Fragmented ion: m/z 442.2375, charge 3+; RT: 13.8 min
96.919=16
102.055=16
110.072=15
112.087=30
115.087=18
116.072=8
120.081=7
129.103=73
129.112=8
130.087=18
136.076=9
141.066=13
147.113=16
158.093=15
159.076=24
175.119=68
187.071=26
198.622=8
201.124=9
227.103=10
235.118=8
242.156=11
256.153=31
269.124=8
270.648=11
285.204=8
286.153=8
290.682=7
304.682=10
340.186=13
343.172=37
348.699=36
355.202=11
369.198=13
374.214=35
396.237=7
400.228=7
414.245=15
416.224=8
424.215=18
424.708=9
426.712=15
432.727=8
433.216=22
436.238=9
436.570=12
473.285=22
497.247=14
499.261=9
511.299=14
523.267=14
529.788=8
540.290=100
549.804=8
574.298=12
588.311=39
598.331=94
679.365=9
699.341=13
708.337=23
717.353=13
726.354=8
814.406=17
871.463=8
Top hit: RKEPPEDVAQR
Conf.: very strong, 99%
Mods: none
Monoisotopic mass: 1323.6895 Da
Error: +0.9 ppm
Share of listed intensity explained: 35%
Bond coverage: 8 of 10
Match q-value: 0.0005
Protein's organism: Homo sapiens
Neutral mass: 1323.691 Da
Order not shown by the fragments: R1-K2, A9-Q10
Ions assigned: 175.119: y1 | 588.311: y5 | 374.214: y3 | 256.153: b4^2+ | 112.087: R-NH3 immonium | 473.285: y4 | 814.406: y7 | 102.055: E immonium | 414.245: b3 | 426.712: b7^2+ | 158.093: y1-NH3 | 511.299: b4 | 717.353: y6 | 699.341: y6-H2O | 369.198: b6^2+ | 436.570: prec-H2O^3+ isotope | 304.682: b5^2+ | 436.238: prec-H2O^3+ | 129.112: a1 | 286.153: y2-NH3 | 285.204: b2 | 198.622: b3-H2O^2+ | 396.237: b3-H2O

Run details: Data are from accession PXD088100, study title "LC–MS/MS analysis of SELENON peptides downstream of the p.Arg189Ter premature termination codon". The sample was prepared from Homo sapiens. Sample details: strain: HEK293; material: cultured cells; genotype: expressing wild-type SELENON (FLAG-tagged); treatment: sodium selenite; dose: 1 µM; extract: FLAG immunoprecipitation, gel-separated. The enzyme used for digestion was trypsin. The spectra come from Q Exactive, and fragmentation was by HCD.